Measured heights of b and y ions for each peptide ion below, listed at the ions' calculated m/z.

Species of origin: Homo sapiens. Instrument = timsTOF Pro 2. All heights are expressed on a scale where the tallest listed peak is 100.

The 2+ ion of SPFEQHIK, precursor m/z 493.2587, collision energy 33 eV
> 332.160 46 [b3]
> 397.256 100 [y3]
> 461.203 9 [b4]
> 525.314 62 [y4]
> 654.357 43 [y5]
> 801.425 59 [y6]

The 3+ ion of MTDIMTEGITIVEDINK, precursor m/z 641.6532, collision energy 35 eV
> 261.156 45 [y2]
> 461.206 61 [b4]
> 489.267 52 [y4]
> 592.247 100 [b5]
> 618.309 34 [y5]
> 693.295 54 [b6]
> 717.378 45 [y6]
> 822.337 61 [b7]
> 830.462 51 [y7]
> 931.509 39 [y8]
> 1093.490 44 [b10]

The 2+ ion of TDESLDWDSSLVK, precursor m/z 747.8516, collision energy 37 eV
> 217.082 48 [b2]
> 346.124 44 [b3]
> 433.157 19 [b4]
> 446.297 22 [y4]
> 533.329 43 [y5]
> 546.241 29 [b5]
> 648.356 17 [y6]
> 661.268 31 [b6]
> 834.436 100 [y7]
> 949.463 51 [y8]
> 962.374 24 [b8]
> 1062.547 72 [y9]
> 1149.579 39 [y10]
> 1278.621 21 [y11]

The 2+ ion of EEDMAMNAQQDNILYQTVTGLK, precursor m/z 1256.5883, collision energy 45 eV
> 418.266 61 [y4]
> 517.334 12 [y5]
> 576.197 47 [b5]
> 618.382 20 [y6]
> 746.441 69 [y7]
> 821.280 41 [b7]
> 892.318 55 [b8]
> 909.504 100 [y8]
> 1020.376 58 [b9]
> 1022.588 55 [y9]
> 1135.672 43 [y10]
> 1148.435 60 [b10]
> 1364.742 40 [y12]
> 1490.589 55 [b13]
> 1492.801 24 [y13]
> 1603.673 32 [b14]
> 1691.896 23 [y15]

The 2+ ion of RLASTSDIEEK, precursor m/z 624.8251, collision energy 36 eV
> 276.155 64 [y2]
> 405.198 55 [y3]
> 518.282 44 [y4]
> 529.309 28 [b5]
> 616.341 19 [b6]
> 633.309 35 [y5]
> 720.341 18 [y6]
> 731.368 100 [b7]
> 844.452 43 [b8]
> 908.421 36 [y8]
> 973.495 56 [b9]
> 1102.537 30 [b10]

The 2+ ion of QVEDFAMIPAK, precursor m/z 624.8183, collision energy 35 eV
> 218.150 21 [y2]
> 228.134 100 [b2]
> 315.203 42 [y3]
> 428.287 69 [y4]
> 559.327 20 [y5]
> 619.272 58 [b5]
> 630.364 78 [y6]
> 777.433 37 [y7]
> 821.350 39 [b7]
> 892.460 69 [y8]
> 1021.502 18 [y9]
> 1102.524 49 [b10]

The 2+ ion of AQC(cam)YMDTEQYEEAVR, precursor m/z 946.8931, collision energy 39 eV
> 274.187 70 [y2]
> 345.224 46 [y3]
> 360.134 65 [b3]
> 474.267 46 [y4]
> 523.197 48 [b4]
> 603.310 100 [y5]
> 654.237 52 [b5]
> 766.373 96 [y6]
> 769.264 43 [b6]
> 870.312 58 [b7]
> 894.432 22 [y7]
> 999.355 38 [b8]
> 1023.474 35 [y8]
> 1124.522 28 [y9]
> 1127.413 18 [b9]
> 1239.549 32 [y10]
> 1370.589 43 [y11]
> 1419.519 28 [b11]
> 1693.683 48 [y13]